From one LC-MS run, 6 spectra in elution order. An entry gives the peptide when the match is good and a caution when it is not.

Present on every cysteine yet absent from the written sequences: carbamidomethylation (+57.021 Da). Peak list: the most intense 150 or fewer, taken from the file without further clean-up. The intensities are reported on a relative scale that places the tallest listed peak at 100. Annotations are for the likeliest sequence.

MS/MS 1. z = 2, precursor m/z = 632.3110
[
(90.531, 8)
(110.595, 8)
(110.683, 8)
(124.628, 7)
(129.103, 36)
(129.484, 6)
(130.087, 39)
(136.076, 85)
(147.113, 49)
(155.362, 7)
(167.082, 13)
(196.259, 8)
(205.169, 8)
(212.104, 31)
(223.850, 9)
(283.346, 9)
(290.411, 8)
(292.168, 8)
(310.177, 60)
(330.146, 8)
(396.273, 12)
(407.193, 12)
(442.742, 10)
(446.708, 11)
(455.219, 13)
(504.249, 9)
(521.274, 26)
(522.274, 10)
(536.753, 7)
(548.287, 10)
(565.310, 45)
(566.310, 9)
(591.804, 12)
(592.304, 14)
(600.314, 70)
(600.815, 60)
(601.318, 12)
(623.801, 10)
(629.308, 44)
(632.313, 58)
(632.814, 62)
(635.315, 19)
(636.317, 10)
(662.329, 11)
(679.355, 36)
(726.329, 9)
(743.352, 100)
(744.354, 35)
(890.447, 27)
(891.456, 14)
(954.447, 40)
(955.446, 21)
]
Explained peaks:
m/z 743.352: b6
m/z 136.076: Imm-Y
m/z 600.314: precursor-CH4SO^2
m/z 632.814: precursor^2 M+1
m/z 600.815: precursor-CH4SO^2 M+1
m/z 310.177: y2
m/z 632.313: precursor^2
m/z 147.113: y1
m/z 565.310: b5-CH4SO
m/z 629.308: b5
m/z 954.447: b8
m/z 130.087: y1-NH3
m/z 679.355: b6-CH4SO
m/z 129.103: y1-H2O
m/z 744.354: b6 M+1
m/z 212.104: int NP
m/z 890.447: b8-CH4SO
m/z 521.274: y4
m/z 955.446: b8 M+1
m/z 635.315: y5
m/z 891.456: b8-CH4SO M+1
m/z 407.193: y3-NH3
m/z 601.318: a5
m/z 522.274: y4 M+1
m/z 623.801: precursor-NH3^2
m/z 636.317: y5 M+1
m/z 566.310: b5-CH4SO M+1
m/z 504.249: y4-NH3
m/z 726.329: b6-NH3
m/z 292.168: y2-H2O
Leading candidate: RPM[Oxidation]IDNPNYK, 90%
PTMs: oxidation on M3 | Molecular formula: C54H86N16O17S | Explained intensity: 84% | Cleavages seen: 4 of 9 | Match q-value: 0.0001 | Observed mass: 1262.607 Da | Order not fixed by the main ion series: R1-D5, P7-N8

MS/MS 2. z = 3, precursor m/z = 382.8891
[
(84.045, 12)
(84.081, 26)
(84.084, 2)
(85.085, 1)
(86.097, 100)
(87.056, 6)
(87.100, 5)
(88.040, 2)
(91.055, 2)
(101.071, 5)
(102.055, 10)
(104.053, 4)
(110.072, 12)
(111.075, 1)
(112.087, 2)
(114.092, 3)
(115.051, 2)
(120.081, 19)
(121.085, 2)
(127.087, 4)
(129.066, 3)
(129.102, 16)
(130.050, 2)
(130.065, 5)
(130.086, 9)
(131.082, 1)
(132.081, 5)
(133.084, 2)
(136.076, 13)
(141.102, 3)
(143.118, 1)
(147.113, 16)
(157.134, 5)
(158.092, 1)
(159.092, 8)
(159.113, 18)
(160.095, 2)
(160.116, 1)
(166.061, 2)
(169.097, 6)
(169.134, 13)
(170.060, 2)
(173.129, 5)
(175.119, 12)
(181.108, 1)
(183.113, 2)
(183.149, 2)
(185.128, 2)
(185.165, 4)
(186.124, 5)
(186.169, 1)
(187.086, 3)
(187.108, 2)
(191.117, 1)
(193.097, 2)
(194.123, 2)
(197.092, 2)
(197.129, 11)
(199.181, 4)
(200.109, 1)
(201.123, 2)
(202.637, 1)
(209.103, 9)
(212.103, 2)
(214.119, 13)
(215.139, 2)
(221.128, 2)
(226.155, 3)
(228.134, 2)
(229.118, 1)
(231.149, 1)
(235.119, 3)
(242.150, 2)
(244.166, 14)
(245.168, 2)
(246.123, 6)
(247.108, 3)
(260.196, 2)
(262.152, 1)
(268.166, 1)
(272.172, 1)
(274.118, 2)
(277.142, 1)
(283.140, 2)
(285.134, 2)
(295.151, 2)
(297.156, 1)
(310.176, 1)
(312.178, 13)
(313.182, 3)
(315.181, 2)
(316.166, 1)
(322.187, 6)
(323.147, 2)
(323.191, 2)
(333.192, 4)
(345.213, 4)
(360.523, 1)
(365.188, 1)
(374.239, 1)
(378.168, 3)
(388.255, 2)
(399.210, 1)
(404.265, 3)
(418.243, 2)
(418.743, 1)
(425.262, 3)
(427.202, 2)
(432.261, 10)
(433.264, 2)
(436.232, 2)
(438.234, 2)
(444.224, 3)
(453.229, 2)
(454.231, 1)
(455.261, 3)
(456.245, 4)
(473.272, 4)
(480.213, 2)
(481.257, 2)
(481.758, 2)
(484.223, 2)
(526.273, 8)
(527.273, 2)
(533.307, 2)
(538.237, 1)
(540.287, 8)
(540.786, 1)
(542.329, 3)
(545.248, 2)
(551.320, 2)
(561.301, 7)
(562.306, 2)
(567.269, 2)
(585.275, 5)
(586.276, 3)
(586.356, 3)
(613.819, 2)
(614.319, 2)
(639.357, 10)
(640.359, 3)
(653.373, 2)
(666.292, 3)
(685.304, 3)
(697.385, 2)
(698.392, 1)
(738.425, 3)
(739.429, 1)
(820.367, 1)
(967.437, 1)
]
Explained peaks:
m/z 86.097: Imm-L/I
m/z 84.081: Imm-K-NH3
m/z 120.081: Imm-F
m/z 129.102: y1-H2O
m/z 147.113: y1
m/z 244.166: y2
m/z 84.045: Imm-E-H2O
m/z 432.261: b4
m/z 102.055: Imm-E
m/z 130.086: y1-NH3
m/z 561.301: b5
m/z 169.097: b2-NH3
m/z 186.124: b2
m/z 101.071: Imm-Q
m/z 87.100: Imm-L/I M+1
m/z 473.272: y4
m/z 333.192: b3
m/z 345.213: y3
m/z 456.245: y4-NH3
m/z 404.265: a4
m/z 226.155: y2-H2O
m/z 586.356: y5
m/z 455.261: y4-H2O
m/z 245.168: y2 M+1
m/z 533.307: a5
m/z 315.181: b3-H2O
m/z 697.385: y6-H2O
m/z 433.264: b4 M+1
m/z 121.085: Imm-F M+1
m/z 228.134: y4-H2O^2
m/z 562.306: b5 M+1
m/z 316.166: b3-NH3
m/z 85.085: Imm-K-NH3 M+1
m/z 158.092: b3-H2O^2
m/z 698.392: y6-H2O M+1
Leading candidate: KGFVEIQTPK, 99%
PTMs: none | Molecular formula: C53H87N13O15 | Explained intensity: 45% | Cleavages seen: 8 of 9 | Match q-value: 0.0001 | Observed mass: 1145.645 Da | Order not fixed by the main ion series: K1-G2
Probably mixed in: AHIMNVSWSADHR/4 at m/z 381.68, with y1 175.119, b2 209.103, y2 312.178, b3 322.187, y3 427.202, b4 453.229, b5 567.269, y5 585.275

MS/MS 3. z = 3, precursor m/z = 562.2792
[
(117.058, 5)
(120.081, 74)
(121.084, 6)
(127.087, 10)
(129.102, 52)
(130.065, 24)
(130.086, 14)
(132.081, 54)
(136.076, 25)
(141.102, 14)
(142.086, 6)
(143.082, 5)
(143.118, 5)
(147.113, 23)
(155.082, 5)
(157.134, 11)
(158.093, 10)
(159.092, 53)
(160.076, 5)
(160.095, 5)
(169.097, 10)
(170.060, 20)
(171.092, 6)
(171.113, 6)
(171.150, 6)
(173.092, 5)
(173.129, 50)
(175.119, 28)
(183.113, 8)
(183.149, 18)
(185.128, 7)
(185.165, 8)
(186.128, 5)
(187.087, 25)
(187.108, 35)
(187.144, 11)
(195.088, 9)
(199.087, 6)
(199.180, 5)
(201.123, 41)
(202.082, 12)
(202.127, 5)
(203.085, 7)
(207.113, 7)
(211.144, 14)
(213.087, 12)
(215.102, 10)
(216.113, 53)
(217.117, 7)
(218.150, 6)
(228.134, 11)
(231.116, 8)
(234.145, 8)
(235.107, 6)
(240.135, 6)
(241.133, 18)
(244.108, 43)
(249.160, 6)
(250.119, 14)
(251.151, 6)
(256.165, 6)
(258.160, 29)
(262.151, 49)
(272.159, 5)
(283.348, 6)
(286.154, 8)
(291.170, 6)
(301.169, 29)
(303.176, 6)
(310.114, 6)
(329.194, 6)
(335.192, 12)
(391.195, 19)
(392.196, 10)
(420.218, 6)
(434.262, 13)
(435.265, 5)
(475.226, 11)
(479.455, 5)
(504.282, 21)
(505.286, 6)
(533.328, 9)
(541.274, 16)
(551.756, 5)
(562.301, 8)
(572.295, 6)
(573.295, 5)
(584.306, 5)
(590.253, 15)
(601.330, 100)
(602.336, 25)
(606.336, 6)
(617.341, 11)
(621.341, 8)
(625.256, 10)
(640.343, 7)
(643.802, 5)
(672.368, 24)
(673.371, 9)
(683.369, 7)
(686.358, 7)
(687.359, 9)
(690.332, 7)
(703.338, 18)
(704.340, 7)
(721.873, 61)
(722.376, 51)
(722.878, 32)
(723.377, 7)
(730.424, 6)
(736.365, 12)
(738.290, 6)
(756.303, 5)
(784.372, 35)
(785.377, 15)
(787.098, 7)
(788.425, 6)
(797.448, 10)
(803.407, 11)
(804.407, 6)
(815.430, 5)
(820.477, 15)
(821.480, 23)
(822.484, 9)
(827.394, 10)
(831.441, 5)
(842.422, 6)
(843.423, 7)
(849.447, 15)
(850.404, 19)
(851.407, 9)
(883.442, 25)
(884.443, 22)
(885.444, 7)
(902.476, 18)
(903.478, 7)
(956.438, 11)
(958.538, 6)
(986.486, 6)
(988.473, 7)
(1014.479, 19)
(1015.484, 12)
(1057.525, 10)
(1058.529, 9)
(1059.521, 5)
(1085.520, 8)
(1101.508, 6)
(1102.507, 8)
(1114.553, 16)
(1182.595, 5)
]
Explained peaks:
m/z 120.081: Imm-F
m/z 159.092: Imm-W
m/z 258.160: a2
m/z 175.119: y1
m/z 850.404: y7
m/z 703.338: y6
m/z 590.253: y5
m/z 475.226: y4
m/z 158.093: y1-NH3
m/z 851.407: y7 M+1
m/z 286.154: b2
m/z 1102.507: y10 M+1
m/z 704.340: y6 M+1
m/z 121.084: Imm-F M+1
m/z 1101.508: y10
m/z 643.802: y12^2
m/z 160.095: Imm-W M+1
Leading candidate: WVLNAGGHFIDENGR, 99%
PTMs: none | Molecular formula: C75H109N23O22 | Explained intensity: 14% | Cleavages seen: 8 of 14 | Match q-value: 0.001 | Observed mass: 1683.816 Da | Order not fixed by the main ion series: W1-V2, N4-A5, G6-H8, E12-G14

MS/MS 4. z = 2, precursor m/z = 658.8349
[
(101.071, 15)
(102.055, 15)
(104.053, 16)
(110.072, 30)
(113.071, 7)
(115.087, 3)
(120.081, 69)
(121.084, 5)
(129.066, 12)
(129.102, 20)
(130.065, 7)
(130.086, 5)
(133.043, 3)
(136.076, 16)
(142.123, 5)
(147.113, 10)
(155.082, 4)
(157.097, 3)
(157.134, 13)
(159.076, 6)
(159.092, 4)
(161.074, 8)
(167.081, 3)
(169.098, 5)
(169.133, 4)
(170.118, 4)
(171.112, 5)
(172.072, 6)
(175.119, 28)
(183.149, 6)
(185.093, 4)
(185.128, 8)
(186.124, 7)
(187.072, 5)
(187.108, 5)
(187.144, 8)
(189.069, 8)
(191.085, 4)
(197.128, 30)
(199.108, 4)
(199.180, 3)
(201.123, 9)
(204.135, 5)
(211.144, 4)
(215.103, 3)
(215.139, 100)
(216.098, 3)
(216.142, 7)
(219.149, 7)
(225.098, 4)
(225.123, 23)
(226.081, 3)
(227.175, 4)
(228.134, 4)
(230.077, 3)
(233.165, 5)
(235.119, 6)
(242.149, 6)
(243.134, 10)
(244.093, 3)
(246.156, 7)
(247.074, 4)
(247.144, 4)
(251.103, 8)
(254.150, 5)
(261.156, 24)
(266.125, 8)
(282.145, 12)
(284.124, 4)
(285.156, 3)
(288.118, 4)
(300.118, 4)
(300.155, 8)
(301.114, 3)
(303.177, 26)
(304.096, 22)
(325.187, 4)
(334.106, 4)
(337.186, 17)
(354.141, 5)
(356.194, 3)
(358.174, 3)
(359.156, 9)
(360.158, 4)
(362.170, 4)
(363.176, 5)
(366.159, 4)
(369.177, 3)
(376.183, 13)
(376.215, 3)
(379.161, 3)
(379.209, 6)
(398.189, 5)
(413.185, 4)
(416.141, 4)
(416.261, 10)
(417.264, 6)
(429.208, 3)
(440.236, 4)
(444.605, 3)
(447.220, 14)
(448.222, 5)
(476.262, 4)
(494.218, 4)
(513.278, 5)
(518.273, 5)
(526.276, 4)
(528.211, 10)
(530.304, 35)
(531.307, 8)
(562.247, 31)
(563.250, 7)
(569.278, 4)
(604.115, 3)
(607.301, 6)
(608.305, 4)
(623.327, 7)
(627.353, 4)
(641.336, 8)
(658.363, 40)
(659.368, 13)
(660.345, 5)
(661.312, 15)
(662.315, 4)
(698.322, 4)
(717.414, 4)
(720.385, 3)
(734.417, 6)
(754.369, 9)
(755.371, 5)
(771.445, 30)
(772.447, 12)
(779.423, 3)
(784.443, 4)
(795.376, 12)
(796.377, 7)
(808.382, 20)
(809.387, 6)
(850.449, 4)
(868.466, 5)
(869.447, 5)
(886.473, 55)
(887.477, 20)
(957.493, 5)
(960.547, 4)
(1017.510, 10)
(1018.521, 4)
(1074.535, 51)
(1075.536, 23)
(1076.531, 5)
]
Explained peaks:
m/z 215.139: a2
m/z 886.473: y8
m/z 1074.535: y10
m/z 530.304: y5
m/z 771.445: y7
m/z 175.119: y1
m/z 303.177: y3
m/z 1075.536: y10 M+1
m/z 225.123: b2-H2O
m/z 304.096: int GMD
m/z 887.477: y8 M+1
m/z 104.053: Imm-M
m/z 101.071: Imm-Q
m/z 102.055: a1
m/z 772.447: y7 M+1
m/z 282.145: b3-H2O
m/z 129.066: int GA
m/z 528.211: b5-H2O
m/z 243.134: b2
m/z 1017.510: y9
m/z 416.261: y4
m/z 300.155: b3
m/z 189.069: int GM
m/z 161.074: int GM-CO
m/z 641.336: y6-NH3
m/z 531.307: y5 M+1
m/z 216.142: a2 M+1
m/z 246.156: y2
m/z 242.149: int LQ
m/z 171.112: int IG
m/z 869.447: y8-NH3
m/z 1076.531: y10 M+2
m/z 868.466: y8-H2O
m/z 513.278: y5-NH3
m/z 413.185: b4-H2O
m/z 360.158: int MDL
m/z 1018.521: y9 M+1
m/z 228.134: int NL
m/z 247.074: int MD
m/z 285.156: int NLG
m/z 356.194: int LQN
Leading candidate: EIGMDLQNLGAR, 99%
PTMs: none | Molecular formula: C54H93N17O19S | Explained intensity: 44% | Cleavages seen: 9 of 11 | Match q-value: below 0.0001 | Observed mass: 1315.655 Da | Order not fixed by the main ion series: E1-I2, L6-Q7

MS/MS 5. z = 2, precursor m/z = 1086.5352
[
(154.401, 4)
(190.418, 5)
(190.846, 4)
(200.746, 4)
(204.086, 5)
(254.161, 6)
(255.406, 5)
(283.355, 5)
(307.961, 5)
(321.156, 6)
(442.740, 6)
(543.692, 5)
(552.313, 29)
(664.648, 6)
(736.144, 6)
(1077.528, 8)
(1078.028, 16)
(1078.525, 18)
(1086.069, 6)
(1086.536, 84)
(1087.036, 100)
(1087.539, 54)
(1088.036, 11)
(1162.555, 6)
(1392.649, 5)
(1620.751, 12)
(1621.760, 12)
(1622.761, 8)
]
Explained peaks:
m/z 1087.036: precursor^2 M+1
m/z 1086.536: precursor^2
m/z 1087.539: precursor^2 M+2
m/z 552.313: y4
m/z 1078.525: precursor-NH3^2 M+1
m/z 1078.028: precursor-NH3^2
m/z 1621.760: b14 M+1
m/z 1620.751: b14
m/z 1088.036: precursor^2 M+3
m/z 1077.528: precursor-H2O^2
m/z 1622.761: b14 M+2
m/z 1162.555: b10
m/z 254.161: b2
m/z 321.156: y2-NH3
m/z 1392.649: b12
Leading candidate: RPGVYFSPEETELDLTYR, 60%
Observed mass: 2171.056 Da

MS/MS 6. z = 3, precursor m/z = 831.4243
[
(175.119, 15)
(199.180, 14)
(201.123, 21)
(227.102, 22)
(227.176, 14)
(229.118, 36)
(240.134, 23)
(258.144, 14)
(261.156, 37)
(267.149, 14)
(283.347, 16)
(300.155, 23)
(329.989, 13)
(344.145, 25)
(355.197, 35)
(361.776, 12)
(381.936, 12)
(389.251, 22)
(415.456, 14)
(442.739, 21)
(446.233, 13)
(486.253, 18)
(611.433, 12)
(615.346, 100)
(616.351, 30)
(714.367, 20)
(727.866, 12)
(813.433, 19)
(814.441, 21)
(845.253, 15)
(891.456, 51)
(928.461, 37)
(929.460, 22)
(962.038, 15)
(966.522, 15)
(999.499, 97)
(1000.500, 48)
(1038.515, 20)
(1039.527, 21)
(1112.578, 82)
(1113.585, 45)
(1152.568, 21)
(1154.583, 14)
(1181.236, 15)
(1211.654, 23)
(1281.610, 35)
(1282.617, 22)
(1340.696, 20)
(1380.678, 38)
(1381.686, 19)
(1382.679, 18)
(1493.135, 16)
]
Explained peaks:
m/z 615.346: y5
m/z 999.499: b9
m/z 1112.578: b10
m/z 891.456: y7
m/z 1000.500: b9 M+1
m/z 1113.585: b10 M+1
m/z 1380.678: y11
m/z 928.461: b8
m/z 261.156: y2
m/z 229.118: int LD
m/z 1281.610: y10
m/z 355.197: int PEK
m/z 616.351: y5 M+1
m/z 344.145: int LDD
m/z 240.134: b2-H2O
m/z 300.155: int DAI
m/z 1211.654: b11
m/z 389.251: y3
m/z 929.460: b8 M+1
m/z 1282.617: y10 M+1
m/z 227.102: int EP
m/z 1152.568: y9
m/z 201.123: int LD-CO
m/z 1039.527: y8 M+1
m/z 1038.515: y8
m/z 714.367: b6
m/z 1340.696: b12
m/z 1381.686: y11 M+1
m/z 813.433: b7
m/z 486.253: b4
m/z 1382.679: y11 M+2
m/z 258.144: b2
m/z 446.233: y7^2
m/z 727.866: b13^2
Leading candidate: KELDDLVDAIVENFFEPEKNK, 99%
PTMs: none | Molecular formula: C112H174N26O38 | Explained intensity: 80% | Cleavages seen: 14 of 20 | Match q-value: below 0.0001 | Observed mass: 2491.251 Da | Order not fixed by the main ion series: K1-E2, L3-D4, D5-L6, F15-E16, P17-E18, N20-K21

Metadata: The origin of the sample is Dicentrarchus labrax. The sample: material: liver; time: 85 days of feeding. Protease for the digest: trypsin. Data were collected on Q Exactive.